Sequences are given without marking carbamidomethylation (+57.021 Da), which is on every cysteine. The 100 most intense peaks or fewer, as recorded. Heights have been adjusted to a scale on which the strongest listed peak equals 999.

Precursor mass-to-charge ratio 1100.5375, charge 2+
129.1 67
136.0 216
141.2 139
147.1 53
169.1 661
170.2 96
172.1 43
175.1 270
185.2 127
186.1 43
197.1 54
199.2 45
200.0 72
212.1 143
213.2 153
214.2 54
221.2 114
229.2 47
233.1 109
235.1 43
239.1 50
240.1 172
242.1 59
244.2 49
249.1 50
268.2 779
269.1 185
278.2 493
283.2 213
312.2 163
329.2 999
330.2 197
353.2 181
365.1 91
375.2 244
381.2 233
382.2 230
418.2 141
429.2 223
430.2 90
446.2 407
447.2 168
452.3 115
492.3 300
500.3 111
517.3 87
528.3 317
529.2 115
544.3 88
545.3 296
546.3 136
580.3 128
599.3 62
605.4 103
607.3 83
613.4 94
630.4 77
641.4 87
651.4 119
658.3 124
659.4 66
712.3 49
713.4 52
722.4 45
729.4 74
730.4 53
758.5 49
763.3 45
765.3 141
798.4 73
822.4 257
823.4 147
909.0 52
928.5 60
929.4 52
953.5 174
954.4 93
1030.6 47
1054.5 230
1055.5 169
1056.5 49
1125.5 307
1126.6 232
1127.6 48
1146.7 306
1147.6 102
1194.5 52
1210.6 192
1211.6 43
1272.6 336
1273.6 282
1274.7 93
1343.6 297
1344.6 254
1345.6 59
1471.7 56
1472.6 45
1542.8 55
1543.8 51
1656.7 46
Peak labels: 175.1 [y1], 278.2 [b2], 312.2 [y3-17], 329.2 [y3], 375.2 [b3], 418.2 [a4], 429.2 [b4-17], 430.2 [b4-17 iso1], 446.2 [b4], 447.2 [b4 iso1], 492.3 [y4], 517.3 [a5], 528.3 [b5-17], 529.2 [b5-17 iso1], 545.3 [b5], 546.3 [b5 iso1], 605.4 [y5], 630.4 [a6], 641.4 [b6-17], 658.3 [b6], 659.4 [b6 iso1], 712.3 [b7-17], 729.4 [b7], 765.3 [y6], 822.4 [y7], 823.4 [y7 iso1], 928.5 [b9], 953.5 [y8], 954.4 [y8 iso1], 1054.5 [y9], 1055.5 [y9 iso1], 1125.5 [y10], 1126.6 [y10 iso1], 1146.7 [b11], 1147.6 [b11 iso1], 1272.6 [y11], 1273.6 [y11 iso1], 1343.6 [y12], 1344.6 [y12 iso1], 1471.7 [y13], 1472.6 [y13 iso1], 1542.8 [y14], 1543.8 [y14 iso1]
Best hit: YNPAVIAQAFATMGCLYPGR
ID confidence: 99%
Chemical formula: C99H150N26O27S2
Bond coverage: 17 of 19
Residues the ladder does not order: Y1-N2, P18-G19

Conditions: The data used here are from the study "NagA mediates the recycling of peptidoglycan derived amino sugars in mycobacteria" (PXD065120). The sample material stems from Mycolicibacterium smegmatis. Experimental condition: material: whole cells; medium: Middlebrook 7H9; time: mid-exponential phase (OD600 0.8); genotype: nagA deletion mutant. The peptides come from proteins digested with trypsin. Acquisition was done on Orbitrap Fusion. Fragments were measured at unit resolution, so match them within 0.5 m/z.